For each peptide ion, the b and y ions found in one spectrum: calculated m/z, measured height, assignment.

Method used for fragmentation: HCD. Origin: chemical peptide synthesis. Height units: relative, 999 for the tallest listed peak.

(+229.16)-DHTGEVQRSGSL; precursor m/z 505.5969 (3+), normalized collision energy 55
110.0706,619[immonium H] 132.1019,80[y1]
219.1339,70[y2] 241.6317,270[b2^2]
260.1479,110[y5^2] 292.1555,40[b3^2]
320.6662,40[b4^2] 345.1971,999[b1]
385.1875,30[b5^2] 482.2561,160[b2]
519.2885,20[y5] 583.3038,10[b3]
640.3252,20[b4] 647.3471,30[y6]
746.4155,20[y7] 769.3678,10[b5]

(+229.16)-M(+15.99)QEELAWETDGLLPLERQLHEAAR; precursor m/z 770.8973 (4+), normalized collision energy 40
175.1190,420[y1] 246.1561,40[y2]
292.1510,10[y5^2] 317.1932,270[y3]
377.2056,150[b1] 440.5775,20[y11^3]
446.2358,80[y4] 490.7729,180[y8^2]
505.2642,190[b2] 555.2941,20[y9^2]
573.3163,20[y15^3] 583.2947,120[y5]
611.8362,20[y10^2] 634.3068,240[b3]
660.3625,529[y11^2] 696.3787,90[y6]
716.9046,240[y12^2] 763.3494,999[b4]
773.4467,70[y13^2] 801.9573,959[y14^2]
816.4274,20[y21^3] 824.4373,110[y7]
859.4708,250[y15^2] 876.4334,539[b5]
909.9947,420[y16^2] 947.4705,779[b6]
974.5160,260[y17^2] 980.5385,20[y8]
1067.5557,110[y18^2] 1103.0742,40[y19^2]
1133.5498,60[b7] 1159.6162,10[y20^2]
1319.7179,30[y11]

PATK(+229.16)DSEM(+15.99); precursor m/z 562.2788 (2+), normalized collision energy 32
166.0532,999[y1] 169.0972,509[b2]
270.1448,140[b3] 314.2050,100[b4^2]
371.7185,549[b5^2] 415.2345,170[b6^2]
479.7558,629[b7^2] 627.4027,270[b4]
742.4297,609[b5] 829.4617,190[b6]
854.4127,190[y5] 955.4604,619[y6]
958.5043,500[b7] 1026.4974,380[y7]

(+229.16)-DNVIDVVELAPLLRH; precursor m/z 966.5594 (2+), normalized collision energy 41
156.0768,310[y1] 312.1779,70[y2]
345.1971,529[b1] 459.2401,689[b2]
558.3085,500[b3] 635.3987,120[y5]
671.3926,220[b4] 706.4359,40[y6]
786.4195,999[b5] 819.5200,160[y7]
885.4879,340[b6] 889.0247,60[b14^2]
948.5625,50[y8] 984.5563,170[b7]
1047.6310,80[y9] 1113.5989,270[b8]
1146.6993,230[y10] 1226.6830,90[b9]
1261.7263,90[y11] 1297.7201,50[b10]
1374.8103,60[y12] 1587.9218,30[y14]

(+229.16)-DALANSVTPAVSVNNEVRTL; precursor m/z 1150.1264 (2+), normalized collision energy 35
233.1496,20[y2] 345.1971,819[b1]
389.2507,110[y3] 416.2343,999[b2]
488.3191,330[y4] 529.3184,939[b3]
600.3555,599[b4] 617.3617,80[y5]
714.3984,460[b5] 731.4046,60[y6]
801.4304,450[b6] 845.4476,80[y7]
900.4988,300[b7] 944.5160,50[y8]
1001.5465,370[b8] 1031.5480,200[y9]
1034.0553,50[b18^2] 1084.5791,30[b19^2]
1098.5992,10[b9] 1130.6165,60[y10]
1169.6364,60[b10] 1201.6536,50[y11]
1268.7048,60[b11] 1298.7063,500[y12]
1355.7368,100[b12] 1399.7540,220[y13]
1454.8052,20[b13] 1498.8224,90[y14]
1568.8481,10[b14] 1585.8544,110[y15]
1682.8911,30[b15] 1699.8973,110[y16]
1770.9344,110[y17] 1884.0186,30[y18]
1955.0557,50[y19]

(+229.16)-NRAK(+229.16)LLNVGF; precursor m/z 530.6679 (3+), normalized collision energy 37
166.0863,280[y1] 223.1077,210[y2]
250.6608,40[b2^2] 322.1761,20[y3]
464.8083,30[b4^2] 521.3503,50[b5^2]
571.3514,30[b3] 577.8923,120[b6^2]
634.9138,999[b7^2] 684.4480,80[b8^2]
712.9587,130[b9^2] 1090.6823,20[y8]